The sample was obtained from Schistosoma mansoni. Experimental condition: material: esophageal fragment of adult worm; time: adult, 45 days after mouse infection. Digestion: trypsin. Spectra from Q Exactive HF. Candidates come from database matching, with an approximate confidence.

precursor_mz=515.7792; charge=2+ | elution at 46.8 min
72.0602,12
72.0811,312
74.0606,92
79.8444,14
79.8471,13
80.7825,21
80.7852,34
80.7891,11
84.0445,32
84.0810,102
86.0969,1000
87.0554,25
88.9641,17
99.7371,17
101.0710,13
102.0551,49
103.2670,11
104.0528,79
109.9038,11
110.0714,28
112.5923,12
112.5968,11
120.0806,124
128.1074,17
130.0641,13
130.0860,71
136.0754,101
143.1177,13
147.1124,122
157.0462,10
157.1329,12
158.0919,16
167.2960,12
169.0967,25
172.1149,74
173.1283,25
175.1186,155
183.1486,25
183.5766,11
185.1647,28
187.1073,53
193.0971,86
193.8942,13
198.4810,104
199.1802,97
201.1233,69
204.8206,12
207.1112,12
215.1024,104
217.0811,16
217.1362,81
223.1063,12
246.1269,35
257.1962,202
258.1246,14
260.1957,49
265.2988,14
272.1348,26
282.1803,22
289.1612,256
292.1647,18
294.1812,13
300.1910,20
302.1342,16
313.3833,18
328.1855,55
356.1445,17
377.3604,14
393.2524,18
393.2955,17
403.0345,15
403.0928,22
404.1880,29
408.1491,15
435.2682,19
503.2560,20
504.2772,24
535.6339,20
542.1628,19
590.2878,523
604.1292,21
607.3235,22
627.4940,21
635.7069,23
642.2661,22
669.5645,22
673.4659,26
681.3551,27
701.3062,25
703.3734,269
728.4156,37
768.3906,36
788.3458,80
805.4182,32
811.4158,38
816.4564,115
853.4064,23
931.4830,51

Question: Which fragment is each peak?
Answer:
* 175.1186 = y1 +R
* 289.1612 = y2 +N
* 404.1880 = y3 +D
* 503.2560 = y4 +V
* 590.2878 = y5 +S
* 703.3734 = y6 +L
* 816.4564 = y7 +L
* 931.4830 = y8 +D
* 215.1024 = b2 +VD
* 328.1855 = b3 +L
* 158.0919 = y1-NH3
* 272.1348 = y2-NH3
* 187.1073 = a2
* 300.1910 = a3
* 173.1283 = int LS-CO
* 201.1233 = int LS
* 302.1342 = int SVD
* 72.0811 = immonium V
* 86.0969 = immonium L/I
* 87.0554 = immonium N

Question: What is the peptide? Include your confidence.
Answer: VDLLSVDNR [0.99]

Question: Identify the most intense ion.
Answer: The identity of the m/z 86.0969 peak is immonium L/I: the immonium ion of leucine or isoleucine.

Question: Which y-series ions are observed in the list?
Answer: y1, y2, y3, y4, y5, y6, y7 and y8.

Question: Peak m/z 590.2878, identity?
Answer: The ion at m/z 590.2878 is y5, corresponding to the last 5 residues (SVDNR), charge 1+.

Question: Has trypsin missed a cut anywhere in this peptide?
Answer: Zero.